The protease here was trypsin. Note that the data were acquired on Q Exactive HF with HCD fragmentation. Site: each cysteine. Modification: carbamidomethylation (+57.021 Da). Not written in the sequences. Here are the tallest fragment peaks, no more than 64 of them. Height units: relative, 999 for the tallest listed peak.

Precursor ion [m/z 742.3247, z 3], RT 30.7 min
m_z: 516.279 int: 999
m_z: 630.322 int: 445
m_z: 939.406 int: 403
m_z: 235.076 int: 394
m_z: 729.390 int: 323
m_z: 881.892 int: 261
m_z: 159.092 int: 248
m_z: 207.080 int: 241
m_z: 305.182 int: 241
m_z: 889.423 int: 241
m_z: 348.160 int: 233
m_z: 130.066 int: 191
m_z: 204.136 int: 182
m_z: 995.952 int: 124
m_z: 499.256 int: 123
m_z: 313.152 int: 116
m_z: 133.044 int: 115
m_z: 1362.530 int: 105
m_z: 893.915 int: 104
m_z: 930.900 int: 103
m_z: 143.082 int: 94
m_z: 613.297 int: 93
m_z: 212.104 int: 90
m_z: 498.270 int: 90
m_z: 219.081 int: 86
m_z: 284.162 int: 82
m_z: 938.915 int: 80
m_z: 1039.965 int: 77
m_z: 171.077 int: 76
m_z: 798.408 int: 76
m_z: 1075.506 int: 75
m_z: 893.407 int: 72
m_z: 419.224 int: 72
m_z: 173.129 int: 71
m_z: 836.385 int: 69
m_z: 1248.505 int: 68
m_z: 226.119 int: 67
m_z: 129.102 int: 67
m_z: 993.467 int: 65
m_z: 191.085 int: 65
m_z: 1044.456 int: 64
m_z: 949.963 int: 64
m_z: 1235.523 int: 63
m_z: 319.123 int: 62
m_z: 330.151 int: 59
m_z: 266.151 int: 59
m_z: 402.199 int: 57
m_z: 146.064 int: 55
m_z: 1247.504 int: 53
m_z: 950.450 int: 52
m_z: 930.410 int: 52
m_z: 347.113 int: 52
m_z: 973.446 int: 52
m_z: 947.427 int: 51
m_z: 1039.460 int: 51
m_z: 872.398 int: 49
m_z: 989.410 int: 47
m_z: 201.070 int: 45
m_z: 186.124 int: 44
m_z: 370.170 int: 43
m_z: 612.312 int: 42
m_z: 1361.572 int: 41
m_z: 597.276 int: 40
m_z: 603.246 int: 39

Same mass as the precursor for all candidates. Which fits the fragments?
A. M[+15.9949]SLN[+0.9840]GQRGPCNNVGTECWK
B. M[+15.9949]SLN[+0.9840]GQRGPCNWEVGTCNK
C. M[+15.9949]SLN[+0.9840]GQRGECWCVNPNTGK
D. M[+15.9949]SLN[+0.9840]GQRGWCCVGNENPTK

Candidate C. Matching b and y ions: 6 for A, 6 for B, 15 for C and 7 for D.

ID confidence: 99%
Labelled peaks: 204.14 is y2; 305.18 is y3; 419.22 is y4; 516.28 is y5; 630.32 is y6; 729.39 is y7; 889.42 is y8; 1075.51 is y9; 1235.52 is y10; 881.89 is y15²⁺; 939.41 is y16²⁺; 995.95 is y17²⁺; 1039.46 is y18²⁺; 235.08 is b2; 348.16 is b3; 129.10 is y1-H2O; 186.12 is y2-H2O; 402.20 is y4-NH3; 498.27 is y5-H2O; 499.26 is y5-NH3; 612.31 is y6-H2O; 613.30 is y6-NH3; 872.40 is y8-NH3; 930.41 is y16-H2O²⁺; 930.90 is y16-NH3²⁺; 171.08 is b2-CH4SO; 284.16 is b3-CH4SO; 330.15 is b3-H2O; 207.08 is a2; 212.10 is int. NP; 313.15 is int. PNT; 133.04 is Imm-C(cam); 159.09 is Imm-W; 1039.97 is y18²⁺ iso1